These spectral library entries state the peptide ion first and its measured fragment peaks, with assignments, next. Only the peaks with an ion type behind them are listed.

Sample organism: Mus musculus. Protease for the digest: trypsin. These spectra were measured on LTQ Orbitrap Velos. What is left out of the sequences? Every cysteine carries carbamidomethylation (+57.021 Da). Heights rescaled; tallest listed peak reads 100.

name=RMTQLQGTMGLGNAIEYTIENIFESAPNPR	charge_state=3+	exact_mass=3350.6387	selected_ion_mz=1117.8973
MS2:
- 917.450   100 y8
- 483.268   84 y4
- 730.362   80 b14(2+)
- 1273.618   66 y11
- 641.337   47 y6
- 770.380   42 y7
- 1144.578   42 y10
- 554.305   41 y5
- 758.398   32 b6
- 1217.606   31 b11
- 272.172   31 y2
- 1386.694   30 y12
- 1047.508   29 b9
- 1487.744   28 y13
- 1459.714   22 b14
- 1030.531   22 y9
- 1388.684   21 b13
- 1104.537   20 b10
- 1650.820   20 y14
- 1572.792   19 b15
- 916.465   18 b8
- 1779.865   16 y15
- 1189.619   15 a11
- 630.339   15 b5
- 136.076   14 Y immonium
- 120.081   12 F immonium
- 1701.831   11 b16
- 974.979   9 b18-17(2+)
- 694.839   9 b13(2+)
- 815.409   9 b7
- 243.135   8 IE internal
- 175.119   8 y1
- 255.144   7 y2-17
- 466.240   7 y4-17
- 1020.517   6 a9+i
- 1019.511   6 a9
- 851.419   6 b16(2+)
P(correct): 90%

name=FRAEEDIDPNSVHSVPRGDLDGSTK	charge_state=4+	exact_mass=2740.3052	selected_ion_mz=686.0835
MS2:
- 976.438   100 b8
- 748.325   68 b6
- 589.300   49 y17(3+)
- 883.447   29 y17(2+)
- 778.400   21 y15(2+)+i
- 616.320   20 y12(2+)
- 777.897   19 y15(2+)
- 834.919   18 y16(2+)
- 392.215   16 y4
- 456.902   13 y13(3+)
- 861.412   12 b7
- 129.102   11 y1-18
- 874.937   10 y17-17(2+)
- 212.104   9 PN internal
- 147.113   9 y1
- 734.883   9 y14(2+)+i
- 1045.525   8 y10
- 682.082   8 p-17(4+)+i
- 633.302   8 b5
- 299.135   8 PNS internal
- 734.384   7 y14(2+)
- 110.071   7 H immonium
- 120.081   7 F immonium
- 1231.629   7 y12
- 675.844   7 y13-18(2+)
- 681.830   6 p-17(4+)
- 248.161   6 y2
- 130.087   5 y1-17
- 374.667   5 b6(2+)
- 281.125   5 PNS-18 internal
- 826.407   5 y16-17(2+)
- 874.440   5 y17-18(2+)
- 504.257   5 b4
- 627.645   5 y18(3+)
- 940.959   5 y18(2+)
- 1368.677   5 y13
- 1374.645   4 b12+i
- 229.118   4 DI internal
- 620.328   4 y6
- 535.263   4 PNSVH internal
- 768.893   4 y15-18(2+)
- 572.799   3 y11(2+)
- 488.724   3 b8(2+)
- 523.269   3 y10(2+)
- 1373.640   3 b12
- 1256.561   3 b11-18
- 628.784   3 b11-18(2+)
P(correct): 99%

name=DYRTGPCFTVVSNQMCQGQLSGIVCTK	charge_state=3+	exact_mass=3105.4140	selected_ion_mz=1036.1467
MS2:
- 408.191   100 y3
- 507.259   86 y4
- 764.396   77 y7
- 1296.603   74 b11
- 1062.561   64 y10
- 1197.537   57 b10
- 677.366   50 y6
- 877.480   49 y8
- 1350.652   44 y12
- 540.733   33 b9-18(2+)
- 1190.620   28 y11
- 1098.464   28 b9
- 1268.609   26 a11
- 248.161   23 y2
- 1481.684   22 y13
- 330.141   21 SNQ internal
- 590.264   21 b10-18(2+)
- 813.372   21 b14(2+)
- 1497.669   21 b13
- 997.420   19 b8
- 1383.627   18 b12
- 289.099   16 CQ internal
- 1626.729   16 b14+i
- 435.200   15 b3
- 850.362   13 b7
- 1173.587   13 y11-17
- 536.245   12 b4
- 1005.542   10 y9
- 620.341   10 y5
- 549.741   10 b9(2+)
- 1070.468   10 a9
- 120.081   9 F immonium
- 1625.724   9 b14
- 243.110   9 NQ internal
- 593.267   9 b5
P(correct): 99%

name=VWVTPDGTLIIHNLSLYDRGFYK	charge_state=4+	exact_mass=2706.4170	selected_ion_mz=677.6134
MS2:
- 286.155   100 b2
- 120.081   96 F immonium
- 258.161   70 a2
- 741.393   43 y19(3+)
- 1063.560   43 y18(2+)+i
- 129.102   41 y1-18
- 1111.589   36 y19(2+)
- 814.426   36 y13(2+)+2i
- 757.384   30 y12(2+)+i
- 1063.059   29 y18(2+)
- 147.113   28 y1
- 1005.547   28 y17(2+)
- 756.885   26 y12(2+)
- 869.968   25 y14(2+)
- 110.071   24 H immonium
- 813.925   22 y13(2+)+i
- 159.092   22 W immonium
- 1148.573   21 y9
- 1375.699   21 y11
- 136.076   20 Y immonium
- 1512.763   19 y12
- 365.193   18 IHN internal
- 948.466   17 y7
- 813.430   16 y13(2+)
- 926.509   16 y15(2+)
- 1261.651   14 y10
- 130.086   12 y1-17
- 775.070   12 y20(3+)
- 597.324   11 PDGTLI internal
P(correct): 99%

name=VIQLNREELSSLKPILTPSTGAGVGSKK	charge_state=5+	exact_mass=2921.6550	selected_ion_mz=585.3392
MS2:
- 185.165   100 a2
- 494.776   62 y11(2+)
- 129.102   47 y1-18
- 703.412   42 y8
- 988.544   38 y11
- 575.351   31 y6
- 419.263   30 y4
- 804.458   28 y9
- 213.160   26 b2
- 891.489   22 y10
- 853.484   18 b7
- 646.388   15 y7
- 211.144   15 PI internal
- 706.915   15 y15(2+)
- 183.150   14 PI-28 internal
- 425.274   13 PILT internal
- 324.230   13 PIL internal
- 518.329   9 y5
- 393.728   9 y9-18(2+)
- 402.730   9 y9(2+)
- 341.218   8 b3
- 452.322   8 LKPI internal
- 545.300   7 y12(2+)
- 185.092   7 PS internal
- 157.098   7 GV internal
- 288.178   6 y6(2+)
- 352.208   6 y8(2+)
- 147.113   6 y1
- 242.151   6 IQ internal
- 275.208   5 y2
- 167.082   5 PS-18 internal
- 861.002   5 b15(2+)
- 697.904   5 y15-18(2+)
P(correct): 99%

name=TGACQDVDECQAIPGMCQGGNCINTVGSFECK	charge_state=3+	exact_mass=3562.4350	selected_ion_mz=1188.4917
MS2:
- 1058.438   100 y19(2+)
- 727.308   79 y6
- 307.143   36 y2
- 1041.467   36 y9
- 1049.931   19 y19-17(2+)
- 732.299   19 b7
- 1335.496   17 b12
- 826.373   17 y7
- 976.373   16 b9
- 927.428   16 y8
- 289.096   14 CQ internal
- 633.230   13 b6
- 155.081   13 PG internal
- 583.255   12 y4
- 1115.479   11 y20(2+)+i
- 847.316   11 b8
- 446.155   11 PGMC internal
- 436.185   11 y3
- 670.284   9 y5
- 1049.427   9 y19-18(2+)
- 574.212   9 PGMCQ internal
- 1314.584   8 y11
- 1317.479   8 b12-18
- 390.144   7 b4
- 418.180   7 y3-18
- 286.121   7 PGM internal
- 133.043   6 C(cam) immonium
- 120.081   6 F immonium
- 1431.550   5 b13-17
- 404.124   5 CQD internal
- 1114.985   5 y20(2+)
P(correct): 99%